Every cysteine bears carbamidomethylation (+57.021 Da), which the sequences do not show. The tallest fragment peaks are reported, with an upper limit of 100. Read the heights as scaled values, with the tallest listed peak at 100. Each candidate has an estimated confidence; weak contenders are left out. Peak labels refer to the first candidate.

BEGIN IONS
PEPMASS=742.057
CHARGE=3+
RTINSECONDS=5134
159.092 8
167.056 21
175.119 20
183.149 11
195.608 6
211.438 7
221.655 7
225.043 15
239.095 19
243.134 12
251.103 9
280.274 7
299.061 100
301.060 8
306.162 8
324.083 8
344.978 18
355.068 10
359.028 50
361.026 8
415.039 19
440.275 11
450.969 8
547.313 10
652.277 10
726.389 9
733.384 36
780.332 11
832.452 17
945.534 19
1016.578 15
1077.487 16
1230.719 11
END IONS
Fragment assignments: 175.12 [y1 +R]; 306.16 [y2 +M]; 547.31 [y4 +QL]; 733.38 [y5 +W]; 832.45 [y6 +V]; 945.53 [y7 +L]; 1016.58 [y8 +A]; 1230.72 [y10 +TL]; 652.28 [b6]; 780.33 [b7 +Q]; 1077.49 [b10-18]; 159.09 [imm(W)]
First choice: DIHDGNQTLTLALVWQLMR (very strong, 99%)
Monoisotopic mass: 2223.1470 Da | Matched intensity: 33% | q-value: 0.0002 | Protein: Fimbrin (RRG08_033962, A0AAE0YRL4) | Measured neutral mass: 2223.149 Da

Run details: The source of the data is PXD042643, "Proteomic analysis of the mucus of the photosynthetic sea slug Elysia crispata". Material from Elysia crispata was analysed. Protease: trypsin. The measurements used Q Exactive as the mass spectrometer and HCD for fragmentation.